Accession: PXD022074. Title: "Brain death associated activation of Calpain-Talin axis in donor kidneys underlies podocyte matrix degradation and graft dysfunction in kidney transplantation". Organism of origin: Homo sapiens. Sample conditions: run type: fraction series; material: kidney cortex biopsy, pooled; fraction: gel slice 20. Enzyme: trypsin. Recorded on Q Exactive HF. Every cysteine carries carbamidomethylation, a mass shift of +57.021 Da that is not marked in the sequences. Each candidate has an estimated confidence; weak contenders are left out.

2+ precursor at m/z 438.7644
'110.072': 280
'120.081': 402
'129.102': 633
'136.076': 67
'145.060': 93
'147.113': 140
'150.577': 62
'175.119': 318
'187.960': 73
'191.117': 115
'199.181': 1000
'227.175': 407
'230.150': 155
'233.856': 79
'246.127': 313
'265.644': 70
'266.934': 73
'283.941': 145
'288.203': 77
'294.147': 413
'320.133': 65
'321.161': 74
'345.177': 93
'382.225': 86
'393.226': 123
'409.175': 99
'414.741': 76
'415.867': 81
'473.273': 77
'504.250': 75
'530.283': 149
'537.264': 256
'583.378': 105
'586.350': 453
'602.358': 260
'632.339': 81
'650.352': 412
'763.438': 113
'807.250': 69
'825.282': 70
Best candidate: LLLKDM(ox)K
Conf.: high, 99%
Formula: C39H73N9O11S | Theoretical neutral mass: 875.5150 Da | Error: -0.9 ppm | Matched intensity: 59% | Bond coverage: 6 of 6 | Protein: Signal peptidase complex subunit 3 (SPCS3, P61009) | Residues: 118-124 | Observed mass: 875.514 Da | Residues the ladder does not order: none
Ion assignments: [(147.11, "y1 +K"), (294.15, "y2 +M(ox)"), (409.18, "y3 +D"), (537.26, "y4 +K"), (650.35, "y5 +L"), (763.44, "y6 +L"), (382.23, "y6++"), (227.18, "b2 +LL"), (583.38, "b5 +LKD"), (129.10, "y1-H2O"), (230.15, "y2-CH4SO"), (345.18, "y3-CH4SO"), (473.27, "y4-CH4SO"), (586.35, "y5-CH4SO"), (632.34, "y5-H2O"), (199.18, "a2"), (504.25, "int. LKDM(ox)")]